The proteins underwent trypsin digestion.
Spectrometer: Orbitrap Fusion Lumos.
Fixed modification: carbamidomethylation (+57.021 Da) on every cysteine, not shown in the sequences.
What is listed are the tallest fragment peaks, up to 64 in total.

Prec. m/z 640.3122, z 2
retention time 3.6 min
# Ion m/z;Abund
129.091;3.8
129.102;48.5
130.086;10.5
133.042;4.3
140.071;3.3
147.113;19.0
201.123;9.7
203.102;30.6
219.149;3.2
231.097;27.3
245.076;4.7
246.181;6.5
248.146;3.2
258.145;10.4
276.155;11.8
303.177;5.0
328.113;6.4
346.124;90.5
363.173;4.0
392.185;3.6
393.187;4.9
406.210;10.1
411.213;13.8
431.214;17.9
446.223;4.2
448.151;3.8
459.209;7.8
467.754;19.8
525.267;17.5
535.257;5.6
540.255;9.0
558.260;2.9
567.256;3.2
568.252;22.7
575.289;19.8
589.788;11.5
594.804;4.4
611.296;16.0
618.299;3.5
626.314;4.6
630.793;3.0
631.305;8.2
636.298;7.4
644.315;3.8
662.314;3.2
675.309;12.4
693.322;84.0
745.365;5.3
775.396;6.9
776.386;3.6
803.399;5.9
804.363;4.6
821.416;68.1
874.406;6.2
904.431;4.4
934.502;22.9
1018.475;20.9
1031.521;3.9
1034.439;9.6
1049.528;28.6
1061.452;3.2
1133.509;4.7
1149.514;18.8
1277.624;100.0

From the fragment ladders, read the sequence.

The precursor ion (m/z 640.3122, charge 2+) has a neutral mass of 1278.610 Da.

Beginning at water plus a proton (19.018), read the y ions from the C-terminus:
y1 147.113: +128.095 = K
y2 246.181: +99.068 = V
y3 406.210: +160.029 = C(+57.02)
y4 535.257: +129.047 = E
y5 636.298: +101.041 = T
y6 693.322: +57.024 = G
y7 821.416: +128.094 = K
y8 934.502: +113.086 = L/I
y9 1049.528: +115.026 = D
Mass difference, last y ion to MH+: 230.09 = perhaps E + T, or M + V (order unknown)

b ladder (N-terminus first), start = proton (1.007):
b2 231.097: +230.090 = perhaps E + T, or M + V (order unknown)
b3 346.124: +115.027 = D
b4 459.209: +113.085 = L/I
b6 644.315: +185.106 = perhaps G + K (order unknown)
b7 745.365: +101.050 = T
b8 874.406: +129.041 = E
b9 1034.439: +160.033 = C(+57.02)
b10 1133.509: +99.070 = V
Difference between MH+ less water and the last b ion: 128.10 = K

Partial sequence: {230.090}DLKGTECVK. L = Leu or Ile.

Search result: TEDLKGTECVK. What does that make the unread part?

230.090 Da is TE, whose residues add up to 230.090.
Peptide mass: 1278.613 Da (calculated).

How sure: secure, 99%
Matched peaks:
y1-H2O+ 129.102
y1-NH3+ 130.086
imm(C(cam)) 133.042
y1+ 147.113
a2+ 203.102
b2+ 231.097
ED internal 245.076
y2+ 246.181
b3-H2O+ 328.113
b3+ 346.124
y3+ 406.210
y7++ 411.213
a4+ 431.214
GTEC internal 448.151
b4+ 459.209
y8++ 467.754
y9++ 525.267
y4+ 535.257
b10-H2O++ 558.260
b10++ 567.256
y10++ 589.788
y5-H2O+ 618.299
b6-H2O+ 626.314
precursor-H2O++ 631.305
y5+ 636.298
b6+ 644.315
y6-H2O+ 675.309
y6+ 693.322
b7+ 745.365
y7-H2O+ 803.399
y7+ 821.416
b8+ 874.406
y8+ 934.502
y9-H2O+ 1031.521
b9+ 1034.439
y9+ 1049.528
b10+ 1133.509